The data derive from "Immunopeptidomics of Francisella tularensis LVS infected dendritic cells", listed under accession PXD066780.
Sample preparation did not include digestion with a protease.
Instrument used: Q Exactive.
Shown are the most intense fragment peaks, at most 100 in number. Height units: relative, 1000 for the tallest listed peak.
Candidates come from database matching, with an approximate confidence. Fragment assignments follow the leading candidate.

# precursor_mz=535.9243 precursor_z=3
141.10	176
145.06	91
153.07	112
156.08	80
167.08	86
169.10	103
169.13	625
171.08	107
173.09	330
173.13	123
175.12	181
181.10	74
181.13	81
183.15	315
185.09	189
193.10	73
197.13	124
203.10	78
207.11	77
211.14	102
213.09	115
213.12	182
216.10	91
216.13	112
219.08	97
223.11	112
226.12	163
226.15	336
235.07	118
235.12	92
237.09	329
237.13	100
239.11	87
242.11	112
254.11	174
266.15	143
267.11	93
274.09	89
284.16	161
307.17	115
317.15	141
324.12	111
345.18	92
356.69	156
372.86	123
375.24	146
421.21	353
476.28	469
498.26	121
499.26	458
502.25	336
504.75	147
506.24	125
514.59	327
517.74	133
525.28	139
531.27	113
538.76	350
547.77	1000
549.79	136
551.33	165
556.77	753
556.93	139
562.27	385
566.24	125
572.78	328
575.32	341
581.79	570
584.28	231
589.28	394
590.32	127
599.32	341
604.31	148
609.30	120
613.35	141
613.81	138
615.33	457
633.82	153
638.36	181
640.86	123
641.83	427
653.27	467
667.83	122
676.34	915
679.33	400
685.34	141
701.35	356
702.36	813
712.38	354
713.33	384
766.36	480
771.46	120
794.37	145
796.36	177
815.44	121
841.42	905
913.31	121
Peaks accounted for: y2 at 237.09 | y3 at 324.12 | b2 at 226.15 | b5 at 575.32 | b6 at 712.38 | b6^2 at 356.69 | b7 at 841.42 | b7^2 at 421.21 | b10^2 at 556.77 | b12^2 at 641.83 | b13^2 at 685.34 | y2-CH4SO at 173.09 | y2-H2O at 219.08 | y4-CH4SO at 317.15 | y8-CH4SO at 701.35 | b10-H2O^2 at 547.77 | b11-H2O^2 at 604.31 | b13-H2O^2 at 676.34 | parent-CH4SO^3 at 514.59 | internal PSV-H2O at 266.15 | internal PSV at 284.16 | internal SSIG at 345.18 | internal PSVYH at 584.28 | internal PSVYHE at 713.33
Proposed sequence: KPSVYHEPSSIGSM(+15.99)A
Conf.: 0.99
Alternatives: -
Precursor error: +0.4 ppm; Explained intensity: 38%; Taxon: Mus musculus; Precursor neutral mass: 1604.751 Da